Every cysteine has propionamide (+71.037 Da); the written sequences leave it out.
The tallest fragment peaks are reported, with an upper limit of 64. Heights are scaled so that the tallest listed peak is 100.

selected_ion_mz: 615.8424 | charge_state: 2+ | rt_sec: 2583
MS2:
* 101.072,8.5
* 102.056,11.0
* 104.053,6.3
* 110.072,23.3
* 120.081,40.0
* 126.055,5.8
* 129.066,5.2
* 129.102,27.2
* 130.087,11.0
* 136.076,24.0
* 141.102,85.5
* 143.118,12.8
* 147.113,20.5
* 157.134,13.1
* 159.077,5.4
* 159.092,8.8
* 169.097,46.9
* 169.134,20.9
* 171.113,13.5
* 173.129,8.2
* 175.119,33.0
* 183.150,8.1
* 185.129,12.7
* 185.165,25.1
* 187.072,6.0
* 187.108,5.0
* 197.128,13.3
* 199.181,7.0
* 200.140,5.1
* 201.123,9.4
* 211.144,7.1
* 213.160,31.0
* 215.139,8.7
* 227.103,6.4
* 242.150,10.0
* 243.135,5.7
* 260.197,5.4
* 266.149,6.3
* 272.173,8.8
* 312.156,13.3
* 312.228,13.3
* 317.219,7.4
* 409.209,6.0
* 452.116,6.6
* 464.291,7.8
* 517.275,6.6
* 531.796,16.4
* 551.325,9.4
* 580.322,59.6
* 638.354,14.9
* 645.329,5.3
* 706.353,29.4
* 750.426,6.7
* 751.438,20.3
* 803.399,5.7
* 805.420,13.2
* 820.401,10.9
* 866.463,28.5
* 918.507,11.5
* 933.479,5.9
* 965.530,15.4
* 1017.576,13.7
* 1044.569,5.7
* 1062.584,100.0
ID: APPVDLSSFGLK, probability 0.65; APPVDISSFGLK, probability 0.35
These differ only by I and L, which have the same mass.
Ion assignments, taking the likeliest candidate:
120.081	immonium F
129.102	y1-H2O
130.087	y1-NH3
141.102	a2
143.118	int(GL-CO)
147.113	y1
169.097	b2
169.134	int(PV-CO)
171.113	int(GL)
173.129	int(LS-CO)
197.128	int(PV)
201.123	int(LS)
260.197	y2
266.149	b3
312.156	int(PVD)
317.219	y3
409.209	int(PPVD)
464.291	y4
531.796	y10(2+)
551.325	y5
580.322	y11(2+)
638.354	y6
751.438	y7
866.463	y8
965.530	y9
1044.569	y10-H2O
1062.584	y10

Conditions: Proteins were cut into peptides with trypsin. Measured on Q Exactive.